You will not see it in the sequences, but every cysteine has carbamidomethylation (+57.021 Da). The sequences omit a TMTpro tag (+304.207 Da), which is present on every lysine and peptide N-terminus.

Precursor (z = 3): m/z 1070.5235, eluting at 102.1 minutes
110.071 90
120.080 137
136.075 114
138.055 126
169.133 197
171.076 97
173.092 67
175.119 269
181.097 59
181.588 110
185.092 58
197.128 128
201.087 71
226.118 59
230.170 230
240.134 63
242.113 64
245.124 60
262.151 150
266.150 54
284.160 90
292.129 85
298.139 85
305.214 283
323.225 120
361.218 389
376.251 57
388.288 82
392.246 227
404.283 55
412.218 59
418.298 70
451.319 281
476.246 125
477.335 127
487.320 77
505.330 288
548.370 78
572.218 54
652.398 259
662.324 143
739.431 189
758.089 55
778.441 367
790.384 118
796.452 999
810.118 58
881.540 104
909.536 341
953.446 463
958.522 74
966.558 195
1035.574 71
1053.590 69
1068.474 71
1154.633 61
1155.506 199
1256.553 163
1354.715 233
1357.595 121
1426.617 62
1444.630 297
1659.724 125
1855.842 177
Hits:
- SIFSGIGSTAEPVSQSTTSDYQWDVSR: 0.99
Modifications: only the fixed ones
Calculated mass: 3208.5485 Da
Error: +0.1 ppm
Explained intensity: 80%
Bonds covered: 23 of 26
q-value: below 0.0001
Protein's organism: Mus musculus
Observed mass: 3208.549 Da
What each peak is: 175.12 [y1 +R] | 262.15 [y2 +S] | 361.22 [y3 +V] | 476.25 [y4 +D] | 662.32 [y5 +W] | 790.38 [y6 +Q] | 953.45 [y7 +Y] | 1068.47 [y8 +D] | 1155.51 [y9 +S] | 1256.55 [y10 +T] | 1357.60 [y11 +T] | 1444.63 [y12 +S] | 1659.72 [y14 +SQ] | 1855.84 [y16 +PV] | 392.25 [b1 +S] | 505.33 [b2 +I] | 652.40 [b3 +F] | 739.43 [b4 +S] | 796.45 [b5 +G] | 909.54 [b6 +I] | 966.56 [b7 +G] | 1053.59 [b8 +S] | 1154.63 [b9 +T] | 1354.72 [b11 +AE] | 245.12 [y2-NH3] | 1426.62 [y12-H2O] | 487.32 [b2-H2O] | 778.44 [b5-H2O] | 1035.57 [b8-H2O] | 477.34 [a2] | 881.54 [a6] | 169.13 [int PV-CO] | 173.09 [int TA] | 197.13 [int PV] | 201.09 [int AE] | 266.15 [int PVS-H2O] | 284.16 [int PVS] | 292.13 [int YQ] | 298.14 [int AEP] | 412.22 [int PVSQ] | 120.08 [immonium F] | 136.08 [immonium Y] | 305.21 [intact tag]

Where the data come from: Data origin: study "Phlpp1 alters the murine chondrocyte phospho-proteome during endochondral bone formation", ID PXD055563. Sample organism: Mus musculus. Experimental condition: material: chondrocytes; extract: total protein (unenriched); fraction: 06. The proteins underwent trypsin digestion. Spectra were acquired on Orbitrap Fusion Lumos.